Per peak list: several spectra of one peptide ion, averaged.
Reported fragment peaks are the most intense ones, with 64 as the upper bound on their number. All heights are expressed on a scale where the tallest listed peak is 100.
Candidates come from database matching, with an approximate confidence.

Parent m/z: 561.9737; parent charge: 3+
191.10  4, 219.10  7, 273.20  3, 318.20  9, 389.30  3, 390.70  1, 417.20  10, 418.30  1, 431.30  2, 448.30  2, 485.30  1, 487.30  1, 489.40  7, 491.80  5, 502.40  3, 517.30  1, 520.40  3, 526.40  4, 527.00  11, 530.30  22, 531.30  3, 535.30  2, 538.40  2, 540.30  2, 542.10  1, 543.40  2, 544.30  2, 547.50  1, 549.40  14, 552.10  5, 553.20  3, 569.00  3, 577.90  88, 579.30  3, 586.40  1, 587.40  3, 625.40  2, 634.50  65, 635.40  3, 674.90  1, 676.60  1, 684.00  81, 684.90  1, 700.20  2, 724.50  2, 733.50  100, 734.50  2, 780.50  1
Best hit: AFVVIGDSDGHVGLGIK - 0.99
Formula: C76H122N20O23
From protein: Small ribosomal subunit protein uS5 (rps2, O74892)
Residues: 99-115
Taxon: Schizosaccharomyces pombe
Interpreted peaks: 191.10 (a2); 219.10 (b2); 318.20 (b3); 417.20 (b4); 418.30 (b4 iso1); 448.30 (y9++); 491.80 (y10++); 530.30 (b5); 531.30 (b5 iso1); 549.40 (y11++); 577.90 (y12++); 587.40 (b6); 634.50 (y13++); 684.00 (y14++); 733.50 (y15++); 780.50 (y8)

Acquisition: Organism(s): Schizosaccharomyces pombe. For these spectra the fragmentation method was CID. Fragments were measured at unit resolution, so match them within 0.5 m/z.